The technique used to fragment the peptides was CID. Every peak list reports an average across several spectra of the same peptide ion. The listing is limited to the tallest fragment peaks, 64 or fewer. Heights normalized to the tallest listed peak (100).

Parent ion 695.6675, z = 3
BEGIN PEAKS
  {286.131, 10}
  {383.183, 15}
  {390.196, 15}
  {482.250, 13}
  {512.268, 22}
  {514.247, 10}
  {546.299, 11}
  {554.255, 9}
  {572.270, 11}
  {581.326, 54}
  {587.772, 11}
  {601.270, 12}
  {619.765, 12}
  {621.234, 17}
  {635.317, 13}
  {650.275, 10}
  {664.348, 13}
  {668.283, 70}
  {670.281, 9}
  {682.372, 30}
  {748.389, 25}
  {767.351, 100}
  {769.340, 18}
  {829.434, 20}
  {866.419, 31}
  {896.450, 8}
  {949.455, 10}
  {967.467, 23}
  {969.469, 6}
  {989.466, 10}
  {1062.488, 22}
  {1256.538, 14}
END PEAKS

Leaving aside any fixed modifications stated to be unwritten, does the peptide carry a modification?
Yes, this peptide has carbamidomethylation on C9.

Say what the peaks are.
{"668.283": "y6", "767.351": "y7", "866.419": "y8", "967.467": "y9", "1256.538": "y11", "383.183": "b4", "482.250": "b5", "581.326": "b6", "682.372": "b7", "829.434": "b8", "989.466": "b9", "650.275": "y6-H2O", "949.455": "y9-H2O", "619.765": "y11-H2O^2", "664.348": "b7-H2O"}

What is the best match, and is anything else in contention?
VADPVVTFC(+57.02)ETVVDTSSMK
Reliability: near certain, 99%

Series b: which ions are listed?
b4, b5, b6, b7, b8 and b9.

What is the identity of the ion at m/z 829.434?
It is b8 at m/z 829.434: the first 8 residues (VADPVVTF), charge 1+.